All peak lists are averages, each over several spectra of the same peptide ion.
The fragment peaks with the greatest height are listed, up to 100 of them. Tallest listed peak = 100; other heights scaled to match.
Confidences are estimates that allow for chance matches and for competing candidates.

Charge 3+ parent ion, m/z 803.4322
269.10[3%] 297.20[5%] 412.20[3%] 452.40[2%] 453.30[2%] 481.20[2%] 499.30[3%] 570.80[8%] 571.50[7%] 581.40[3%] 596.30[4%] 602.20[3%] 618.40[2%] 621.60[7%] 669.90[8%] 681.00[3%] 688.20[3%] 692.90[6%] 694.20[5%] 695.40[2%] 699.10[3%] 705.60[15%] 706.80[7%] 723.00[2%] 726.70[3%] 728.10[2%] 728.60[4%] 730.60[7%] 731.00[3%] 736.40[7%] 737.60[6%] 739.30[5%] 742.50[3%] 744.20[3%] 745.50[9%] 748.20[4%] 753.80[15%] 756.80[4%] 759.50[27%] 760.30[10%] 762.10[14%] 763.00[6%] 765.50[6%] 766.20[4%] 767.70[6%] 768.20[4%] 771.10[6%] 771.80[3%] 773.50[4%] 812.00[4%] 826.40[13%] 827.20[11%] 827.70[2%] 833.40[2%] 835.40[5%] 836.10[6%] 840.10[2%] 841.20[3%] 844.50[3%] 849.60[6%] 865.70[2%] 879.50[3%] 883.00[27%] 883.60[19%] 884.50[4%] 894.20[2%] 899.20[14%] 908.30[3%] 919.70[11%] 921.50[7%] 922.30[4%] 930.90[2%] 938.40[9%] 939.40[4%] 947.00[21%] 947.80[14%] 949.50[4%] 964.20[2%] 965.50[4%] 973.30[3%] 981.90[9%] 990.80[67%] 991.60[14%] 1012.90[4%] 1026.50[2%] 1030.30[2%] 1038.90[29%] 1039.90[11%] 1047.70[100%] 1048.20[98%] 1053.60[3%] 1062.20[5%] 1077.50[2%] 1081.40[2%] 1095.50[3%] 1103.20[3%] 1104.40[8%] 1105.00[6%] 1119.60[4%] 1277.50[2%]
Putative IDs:
* GGSINSQIEIAFDRLLIEFGTK (0.99)
Mods: none
Monoisotopic mass: 2407.2747 Da
Intensity explained: 31%
Bond coverage: 10 of 21
Protein's organism: Schizosaccharomyces pombe
Order not shown by the fragments: G1-S3, A11-I17, F19-K22
Fragment assignments: 452.40 (y4), 581.40 (y5), 705.60 (y12++), 762.10 (y13++), 826.40 (y14++), 883.00 (y15++), 947.00 (y16++), 990.80 (y17++), 1047.70 (y18++), 1104.40 (y19++)

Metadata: The material is from Schizosaccharomyces pombe. Peptide fragmentation: CID. The fragment scans are low resolution (about ±0.5 m/z).